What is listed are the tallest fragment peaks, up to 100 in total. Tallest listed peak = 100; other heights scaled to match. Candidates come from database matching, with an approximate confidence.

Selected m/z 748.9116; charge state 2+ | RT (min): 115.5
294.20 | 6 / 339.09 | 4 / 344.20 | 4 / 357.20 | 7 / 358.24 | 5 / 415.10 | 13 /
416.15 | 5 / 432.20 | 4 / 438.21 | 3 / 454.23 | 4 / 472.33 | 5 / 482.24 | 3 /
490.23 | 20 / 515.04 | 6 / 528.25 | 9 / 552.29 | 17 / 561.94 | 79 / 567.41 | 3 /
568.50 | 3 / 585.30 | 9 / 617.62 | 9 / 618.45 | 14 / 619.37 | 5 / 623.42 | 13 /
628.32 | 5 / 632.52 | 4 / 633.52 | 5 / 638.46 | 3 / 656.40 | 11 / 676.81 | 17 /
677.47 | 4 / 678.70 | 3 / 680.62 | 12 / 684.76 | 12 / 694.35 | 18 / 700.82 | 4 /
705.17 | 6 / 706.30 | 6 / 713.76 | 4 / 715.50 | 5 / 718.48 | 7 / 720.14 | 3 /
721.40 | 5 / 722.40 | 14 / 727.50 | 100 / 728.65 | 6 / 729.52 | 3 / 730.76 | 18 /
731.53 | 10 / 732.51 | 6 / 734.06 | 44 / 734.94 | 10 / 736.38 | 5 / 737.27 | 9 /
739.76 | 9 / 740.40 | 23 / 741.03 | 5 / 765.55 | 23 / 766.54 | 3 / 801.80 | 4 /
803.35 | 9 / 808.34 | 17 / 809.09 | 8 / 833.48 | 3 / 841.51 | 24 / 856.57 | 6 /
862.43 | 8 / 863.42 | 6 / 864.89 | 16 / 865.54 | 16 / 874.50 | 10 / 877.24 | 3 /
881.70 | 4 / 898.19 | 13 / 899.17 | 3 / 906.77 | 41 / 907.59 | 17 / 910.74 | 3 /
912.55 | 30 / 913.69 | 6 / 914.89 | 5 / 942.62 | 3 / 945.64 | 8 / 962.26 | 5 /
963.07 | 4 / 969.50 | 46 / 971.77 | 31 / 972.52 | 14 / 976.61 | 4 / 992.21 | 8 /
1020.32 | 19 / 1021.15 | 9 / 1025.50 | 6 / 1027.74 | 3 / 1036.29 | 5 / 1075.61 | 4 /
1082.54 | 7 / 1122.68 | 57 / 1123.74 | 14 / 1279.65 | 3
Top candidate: (+43.01)-TTEPLFFKPVFK
Estimated probability: 0.80
Precursor neutral mass: 1495.809 Da
Matched peaks:
| m/z | ion |
|---|---|
| 294.20 | y2 |
| 357.20 | b3-H2O |
| 454.23 | b4-H2O |
| 490.23 | y4 |
| 561.94 | y9++ |
| 585.30 | b5 |
| 618.45 | y5 |
| 619.37 | y5 M+1 |
| 676.81 | y11++ |
| 739.76 | precursor-H2O++ |
| 765.55 | y6 |
| 766.54 | y6 M+1 |
| 912.55 | y7 |
| 913.69 | y7 M+1 |
| 1122.68 | y9 |
| 1123.74 | y9 M+1 |

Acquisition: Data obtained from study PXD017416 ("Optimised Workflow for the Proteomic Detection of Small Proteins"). In terms of species, the sample is from Bacillus subtilis subsp. subtilis str. 168. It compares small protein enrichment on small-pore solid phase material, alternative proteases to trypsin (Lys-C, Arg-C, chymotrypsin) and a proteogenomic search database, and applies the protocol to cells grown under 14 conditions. Sample conditions: strain: 168 trp+; material: cells; extract: Lys-C digest; method: LTQ Orbitrap Elite, CID. Protease used: trypsin. The fragmentation method was CID. Low-resolution MS/MS; allow 0.5 m/z on fragment masses.